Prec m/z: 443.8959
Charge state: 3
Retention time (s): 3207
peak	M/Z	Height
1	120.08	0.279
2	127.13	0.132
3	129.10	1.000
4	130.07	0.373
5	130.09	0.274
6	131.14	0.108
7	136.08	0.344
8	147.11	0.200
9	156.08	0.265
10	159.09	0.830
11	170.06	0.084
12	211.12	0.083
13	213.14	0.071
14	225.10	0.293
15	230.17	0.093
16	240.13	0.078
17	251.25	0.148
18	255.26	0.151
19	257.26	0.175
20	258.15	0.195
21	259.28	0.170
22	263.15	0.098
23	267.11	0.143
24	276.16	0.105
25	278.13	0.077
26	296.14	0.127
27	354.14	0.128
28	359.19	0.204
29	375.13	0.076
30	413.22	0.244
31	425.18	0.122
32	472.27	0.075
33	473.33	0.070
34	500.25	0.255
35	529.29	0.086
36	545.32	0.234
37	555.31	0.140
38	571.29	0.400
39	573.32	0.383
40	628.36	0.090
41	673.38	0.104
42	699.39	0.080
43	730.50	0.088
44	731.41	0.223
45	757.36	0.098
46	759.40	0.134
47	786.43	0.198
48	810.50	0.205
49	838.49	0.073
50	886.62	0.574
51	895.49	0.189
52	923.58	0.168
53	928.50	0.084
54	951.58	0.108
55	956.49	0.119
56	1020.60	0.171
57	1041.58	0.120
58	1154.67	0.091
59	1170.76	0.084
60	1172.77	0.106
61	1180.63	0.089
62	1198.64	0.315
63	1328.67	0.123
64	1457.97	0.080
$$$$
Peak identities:
y1	147.11
y2	276.16
y3	413.22
y4	500.25
y5	571.29
y6	757.36
y10	1198.64
b3	359.19
b4	472.27
b5	573.32
b6	759.40
y1-H2O	129.10
y1-NH3	130.09
y2-H2O	258.15
y10-H2O	1180.63
b5-H2O	555.31
a5	545.32
a6	731.41
int ASH-H2O	278.13
int ASH	296.14
int SHE	354.14
int ASHE	425.18
imm. W	159.09
Suggested sequence: MARLTWASHEK - 99%
PTMs: none | Formula: C58H92N18O16S | Precursor mass error: -0.1 ppm | Backbone bonds with an ion: 9 of 10 | From protein: Protein S100-A9 (S100A9, P06702) | Species: Homo sapiens | Precursor neutral mass: 1328.666 Da | Order taken from the database: A2-R3

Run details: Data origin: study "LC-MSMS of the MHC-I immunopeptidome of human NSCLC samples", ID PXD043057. The sample was sourced from Homo sapiens. Sample conditions: material: lung tumor tissue; clinical group: non-small cell lung carcinoma; extract: MHC class I immunoprecipitation (W6/32), eluted peptides. Enzyme: none (no digestion step). The instrument used was orbitrap.